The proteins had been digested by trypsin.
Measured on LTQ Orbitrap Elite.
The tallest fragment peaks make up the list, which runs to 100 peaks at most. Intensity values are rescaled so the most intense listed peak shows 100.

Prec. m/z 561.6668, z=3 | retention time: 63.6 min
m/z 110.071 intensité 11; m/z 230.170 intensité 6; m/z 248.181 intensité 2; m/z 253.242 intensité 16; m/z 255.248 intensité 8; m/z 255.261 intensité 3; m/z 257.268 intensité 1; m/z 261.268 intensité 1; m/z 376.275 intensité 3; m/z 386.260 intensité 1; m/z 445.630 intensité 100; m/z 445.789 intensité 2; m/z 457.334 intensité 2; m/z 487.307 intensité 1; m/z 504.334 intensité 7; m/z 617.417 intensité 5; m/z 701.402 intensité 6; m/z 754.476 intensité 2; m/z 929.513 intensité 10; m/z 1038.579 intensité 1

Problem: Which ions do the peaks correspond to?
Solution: {"y1": 376.275, "y2": 504.334, "y3": 617.417, "y4": 754.476, "b2": 457.334, "b4": 701.402, "b6": 929.513, "y2-17": 487.307, "Imm-H": 110.071, "intact tag": 230.170}

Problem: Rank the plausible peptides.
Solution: VK(+229.16)EDLDHLQK(+229.16)
Estimated probability: 99%
Next best: none close

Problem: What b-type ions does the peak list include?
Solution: b2, b4 and b6.

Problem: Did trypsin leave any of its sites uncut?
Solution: Missed sites: 1, after K2.

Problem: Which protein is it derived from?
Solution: 4-hydroxyphenylpyruvate dioxygenase (A0A3Q2E635), residues 311 to 320; it is shared, with other genes numbering 1.

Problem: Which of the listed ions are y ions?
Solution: y1, y2, y3 and y4.